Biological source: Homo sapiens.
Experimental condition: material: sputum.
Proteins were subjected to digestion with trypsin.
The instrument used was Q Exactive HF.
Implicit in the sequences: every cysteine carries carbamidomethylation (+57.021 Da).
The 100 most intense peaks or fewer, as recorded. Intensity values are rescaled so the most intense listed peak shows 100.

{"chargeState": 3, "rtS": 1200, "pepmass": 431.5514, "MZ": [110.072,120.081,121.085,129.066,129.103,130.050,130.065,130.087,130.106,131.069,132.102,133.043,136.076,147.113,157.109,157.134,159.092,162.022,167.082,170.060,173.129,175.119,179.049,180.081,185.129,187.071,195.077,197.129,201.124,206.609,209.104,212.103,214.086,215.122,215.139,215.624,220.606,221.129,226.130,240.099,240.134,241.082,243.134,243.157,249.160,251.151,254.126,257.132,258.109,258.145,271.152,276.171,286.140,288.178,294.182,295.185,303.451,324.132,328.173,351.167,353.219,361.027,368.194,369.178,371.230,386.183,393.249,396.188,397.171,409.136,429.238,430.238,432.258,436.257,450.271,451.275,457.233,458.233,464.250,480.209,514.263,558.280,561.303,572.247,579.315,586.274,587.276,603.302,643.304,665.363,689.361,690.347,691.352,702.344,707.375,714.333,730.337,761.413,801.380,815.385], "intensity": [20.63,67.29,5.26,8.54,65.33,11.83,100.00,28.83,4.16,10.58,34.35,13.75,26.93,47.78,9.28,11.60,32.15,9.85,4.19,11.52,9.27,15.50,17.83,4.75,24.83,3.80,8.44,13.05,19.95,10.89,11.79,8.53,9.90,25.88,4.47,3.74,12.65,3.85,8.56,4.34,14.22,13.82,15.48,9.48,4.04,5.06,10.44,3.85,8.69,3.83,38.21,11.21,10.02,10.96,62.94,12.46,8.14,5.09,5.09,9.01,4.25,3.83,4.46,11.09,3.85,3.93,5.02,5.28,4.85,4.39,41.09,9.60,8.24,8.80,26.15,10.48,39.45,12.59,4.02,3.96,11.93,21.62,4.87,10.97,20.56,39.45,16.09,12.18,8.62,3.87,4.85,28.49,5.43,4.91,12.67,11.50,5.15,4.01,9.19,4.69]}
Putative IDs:
1. RNWEQEGVFK - 0.99
PTMs: none
Mass error: +1.1 ppm
Intensity explained: 51%
Bond coverage: 8 of 9
Protein match: Mucin-5B (MUC5B, Q9HC84)
Location: 1577-1586
Peptide ends: one end was not made by the enzyme
Fragment matches: 147.11 y1, 294.18 y2, 393.25 y3, 197.13 y3(2+), 450.27 y4, 579.32 y5, 707.38 y6, 271.15 b2, 457.23 b3, 586.27 b4, 714.33 b5, 129.10 y1-H2O, 130.09 y1-NH3, 276.17 y2-H2O, 432.26 y4-H2O, 561.30 y5-H2O, 689.36 y6-H2O, 690.35 y6-NH3, 254.13 b2-NH3, 220.61 b3-NH3(2+), 243.16 a2, 429.24 a3, 558.28 a4, 286.14 int. EGV, 120.08 immonium F, 159.09 immonium W, 121.09 immonium F isotope, 295.19 y2 isotope, 430.24 a3 isotope, 451.28 y4 isotope, 458.23 b3 isotope, 587.28 b4 isotope, 691.35 y6-NH3 isotope